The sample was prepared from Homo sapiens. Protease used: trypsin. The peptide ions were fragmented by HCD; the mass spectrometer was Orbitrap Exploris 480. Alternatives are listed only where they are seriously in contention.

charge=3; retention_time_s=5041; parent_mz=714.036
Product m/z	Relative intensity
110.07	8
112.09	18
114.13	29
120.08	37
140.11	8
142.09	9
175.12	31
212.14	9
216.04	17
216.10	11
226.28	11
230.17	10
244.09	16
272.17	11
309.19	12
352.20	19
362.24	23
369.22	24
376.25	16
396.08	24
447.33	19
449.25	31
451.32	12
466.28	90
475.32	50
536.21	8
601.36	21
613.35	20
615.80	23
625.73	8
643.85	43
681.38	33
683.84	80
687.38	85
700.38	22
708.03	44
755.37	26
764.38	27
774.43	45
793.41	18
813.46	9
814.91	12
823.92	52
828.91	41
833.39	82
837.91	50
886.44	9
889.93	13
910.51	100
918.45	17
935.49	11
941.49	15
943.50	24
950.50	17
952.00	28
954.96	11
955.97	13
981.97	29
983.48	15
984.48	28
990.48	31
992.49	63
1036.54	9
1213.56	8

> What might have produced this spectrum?
(tmtpro)-GLPSDY(ph)GRPLSFPPPR (confidence 99%)

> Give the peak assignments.
112.09: immonium R-NH3, 120.08: immonium F, 175.12: y1, 216.04: immonium Y(ph), 272.17: y2, 352.20: y3-NH3, 362.24: b1, 369.22: y3, 447.33: a2, 449.25: y4-NH3, 466.28: y4, 475.32: b2, 613.35: y5, 615.80: b8^2, 681.38: prec-H3PO4^3, 683.84: y11^2, 700.38: y6, 708.03: prec-H2O^3, 755.37: b11-H2O^2, 764.38: b11^2, 774.43: b5, 813.46: y7, 828.91: b12-H2O^2, 833.39: y14^2, 837.91: b12^2, 886.44: b13^2, 889.93: y15^2, 910.51: y8, 1213.56: b8-NH3

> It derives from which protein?
Phosphatidylinositol 3,4,5-trisphosphate 5-phosphatase 2 (INPPL1, O15357), residues 1157 to 1172.

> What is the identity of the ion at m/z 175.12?
The identity of the m/z 175.12 peak is y1: the last residue (R), charge 1+.

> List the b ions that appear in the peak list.
b1, b2, b5, b8, b11, b12 and b13.

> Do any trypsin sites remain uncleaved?
Zero.